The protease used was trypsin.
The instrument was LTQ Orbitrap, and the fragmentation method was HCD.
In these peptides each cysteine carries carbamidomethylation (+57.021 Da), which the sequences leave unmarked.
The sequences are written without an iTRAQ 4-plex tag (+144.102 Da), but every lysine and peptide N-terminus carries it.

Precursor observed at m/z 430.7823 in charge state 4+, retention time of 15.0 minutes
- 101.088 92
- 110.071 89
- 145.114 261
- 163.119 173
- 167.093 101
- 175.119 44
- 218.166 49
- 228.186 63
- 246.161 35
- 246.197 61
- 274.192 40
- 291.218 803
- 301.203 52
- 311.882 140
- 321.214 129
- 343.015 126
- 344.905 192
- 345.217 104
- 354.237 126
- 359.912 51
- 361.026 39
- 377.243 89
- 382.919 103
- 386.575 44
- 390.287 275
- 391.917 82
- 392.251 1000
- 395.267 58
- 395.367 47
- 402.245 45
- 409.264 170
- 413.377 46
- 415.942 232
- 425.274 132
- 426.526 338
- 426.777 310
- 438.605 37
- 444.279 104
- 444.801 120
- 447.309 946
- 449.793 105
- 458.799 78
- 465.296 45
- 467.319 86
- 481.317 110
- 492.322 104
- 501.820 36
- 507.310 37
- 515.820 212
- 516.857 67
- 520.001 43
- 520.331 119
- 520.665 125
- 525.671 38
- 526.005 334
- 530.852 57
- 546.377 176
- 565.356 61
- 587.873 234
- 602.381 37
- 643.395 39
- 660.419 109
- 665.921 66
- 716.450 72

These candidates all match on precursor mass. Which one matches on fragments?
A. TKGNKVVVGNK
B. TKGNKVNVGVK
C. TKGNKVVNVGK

Candidate B, TKGNKVNVGVK.

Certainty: 0.90
Annotated peaks:
392.25: b7^3
447.31: y3
291.22: y1
426.53: p-NH3^4
426.78: p-NH3^4+i
390.29: y2
587.87: b7^2
546.38: y4
425.27: b8^3
321.21: b5^3
354.24: b6^3
481.32: b5^2
660.42: y5
345.22: b4^2
492.32: y10^3
444.28: b9^3
665.92: b9^2
530.85: b6^2
218.17: a1
274.19: y1-NH3
643.40: y5-NH3
246.16: b1